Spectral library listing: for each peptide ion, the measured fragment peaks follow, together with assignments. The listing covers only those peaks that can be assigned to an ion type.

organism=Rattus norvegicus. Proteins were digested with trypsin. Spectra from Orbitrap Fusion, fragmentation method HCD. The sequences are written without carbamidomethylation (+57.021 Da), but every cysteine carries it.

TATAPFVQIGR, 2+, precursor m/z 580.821
145.0971	24	a2+
155.0808	6	b2-H2O+
173.0919	30	b2+
232.1409	2	y2+
256.1291	21	b3-H2O+
274.1397	12	b3+
299.1726	6	int(QIG)
327.1668	16	b4-H2O+
345.1775	3	b4+
345.2258	4	y3+
408.7401	32	y7++
472.2569	3	int(PFVQ)
473.2805	6	y4+
572.3501	11	y5+
719.4171	10	y6+
799.4415	3	y7-NH3+
816.4708	100	y7+
887.5081	13	y8+
988.5562	20	y9+
ID confidence: 90%

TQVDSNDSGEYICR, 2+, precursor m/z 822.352
175.1187	17	y1+
200.1386	28	int(QV-CO)
212.1036	8	b2-H2O+
228.1337	25	int(QV)
230.1134	100	b2+
329.1834	15	b3+
335.1495	16	y2+
444.2073	7	b4+
448.2286	8	y3+
611.2975	17	y4+
740.3379	5	y5+
797.3653	14	y6+
884.4007	28	y7+
999.4238	22	y8+
1113.4656	18	y9+
1178.4756	62	b11-H2O+
1200.4933	25	y10+
1298.4884	7	y11-NH3+
1315.5138	57	y11+
1414.5964	50	y12+
ID confidence: 99%

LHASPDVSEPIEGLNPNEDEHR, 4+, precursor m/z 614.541
175.1185	13	y1+
183.1491	48	int(PI-CO)
199.0716	16	int(SE-H2O)
211.1439	25	int(PI)
217.0816	13	int(SE)
251.1506	20	b2+
300.1575	8	int(IEG)
322.1870	14	b3+
340.1873	16	int(EPI)
395.1989	13	b8-H2O++
397.2097	13	int(PIEG)
404.2032	8	b8++
409.2191	21	b4+
440.1804	7	y7-NH3++
441.2198	12	y3+
448.6962	39	y7++
505.7159	11	y8++
507.2419	39	y13+++
510.2923	12	int(PIEGL)
556.2469	18	y4+
590.7719	15	y10++
621.2993	59	b6+
624.3363	25	int(PIEGLN)
646.2877	11	y11-H2O++
646.7808	15	y11-NH3++
655.2925	26	y11++
685.2920	16	y5+
692.3735	8	a7+
711.8335	11	y12++
720.3663	42	b7+
751.8510	8	y13-NH3++
760.3598	74	y13++
789.3885	43	b8-H2O+
799.3254	12	y6+
807.3998	21	b8+
879.3660	7	y7-NH3+
896.3848	100	y7+
918.4324	17	b9-H2O+
936.4424	39	b9+
1010.4265	35	y8+
1123.5149	7	y9+
1180.5326	20	y10+
1309.5807	18	y11+
ID confidence: 99%

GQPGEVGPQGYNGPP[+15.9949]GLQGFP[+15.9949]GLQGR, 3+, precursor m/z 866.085
120.0811	10	Imm-F
136.0759	9	Imm-Y
169.0603	8	b2-NH3+
175.1195	7	y1+
186.0868	18	b2+
232.1400	10	y2+
268.1306	8	int(GPP[+15.9949])
284.1237	22	int(PGE)
322.1797	19	y6++
383.1917	14	int(PGEV)
469.2057	11	b5+
509.2718	7	int(PP[+15.9949]GLQ)
530.2982	7	y5+
568.2722	18	b6+
629.8276	7	y12++
643.3513	100	y6+
678.3550	60	y13++
706.8660	9	y14++
722.3450	6	b8+
790.4261	11	y7+
847.4427	80	y8+
850.4047	11	b9+
975.4962	47	y9+
1006.4902	12	y20-NH3++
1014.9941	6	y20++
1015.4955	10	y20++ iso1
1070.4867	10	b11+
1145.6080	7	y11+
1184.5378	7	b12+
1258.6509	18	y12+
1412.7208	9	y14+
ID confidence: 90%